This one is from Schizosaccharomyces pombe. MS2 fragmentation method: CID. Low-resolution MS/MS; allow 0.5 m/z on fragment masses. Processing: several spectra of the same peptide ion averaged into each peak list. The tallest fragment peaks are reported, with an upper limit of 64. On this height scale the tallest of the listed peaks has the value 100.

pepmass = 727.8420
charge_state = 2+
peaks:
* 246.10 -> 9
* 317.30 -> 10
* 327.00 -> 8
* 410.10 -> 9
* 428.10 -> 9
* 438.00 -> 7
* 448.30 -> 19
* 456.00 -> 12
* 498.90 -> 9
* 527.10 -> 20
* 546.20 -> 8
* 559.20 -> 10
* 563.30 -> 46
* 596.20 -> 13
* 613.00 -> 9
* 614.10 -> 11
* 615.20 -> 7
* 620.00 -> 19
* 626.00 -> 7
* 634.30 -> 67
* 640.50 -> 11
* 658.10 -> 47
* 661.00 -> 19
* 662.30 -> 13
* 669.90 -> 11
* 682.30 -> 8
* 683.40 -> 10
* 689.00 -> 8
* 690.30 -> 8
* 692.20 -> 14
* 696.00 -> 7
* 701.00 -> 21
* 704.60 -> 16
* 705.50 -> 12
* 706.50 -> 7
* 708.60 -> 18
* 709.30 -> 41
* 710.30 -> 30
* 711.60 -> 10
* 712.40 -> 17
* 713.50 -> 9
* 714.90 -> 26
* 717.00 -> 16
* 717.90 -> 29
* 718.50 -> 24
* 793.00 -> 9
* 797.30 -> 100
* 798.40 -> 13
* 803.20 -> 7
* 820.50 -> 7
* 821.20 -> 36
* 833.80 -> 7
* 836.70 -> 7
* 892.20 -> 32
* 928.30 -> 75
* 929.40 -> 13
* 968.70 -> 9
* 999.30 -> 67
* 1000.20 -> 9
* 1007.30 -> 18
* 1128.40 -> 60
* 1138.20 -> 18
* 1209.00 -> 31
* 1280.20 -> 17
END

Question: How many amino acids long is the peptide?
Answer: 14 amino acid residues.

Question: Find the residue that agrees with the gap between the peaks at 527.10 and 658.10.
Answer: Subtraction gives 131.00, which matches the residue mass of methionine (M) (131.04).

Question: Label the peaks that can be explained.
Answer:
y2 246.10
y3 317.30
y4 448.30
y5 563.30
y6 634.30
y7 797.30
y8 928.30
y9 999.30
y10 1128.40
y11++ 614.10
b4 327.00
b5 456.00
b6 527.10
b7 658.10
b8 821.20
b9 892.20
b10 1007.30
b11 1138.20
y5-NH3 546.20
b5-H2O 438.00
b8-H2O 803.20
a5 428.10
y7 isotope 798.40
y8 isotope 929.40
y9 isotope 1000.20

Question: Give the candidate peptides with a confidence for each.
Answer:
* VGAVEAMYADMAAR (99%)

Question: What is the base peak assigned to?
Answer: For m/z 797.30, the assignment is y7: the last 7 residues (YADMAAR), charge 1+.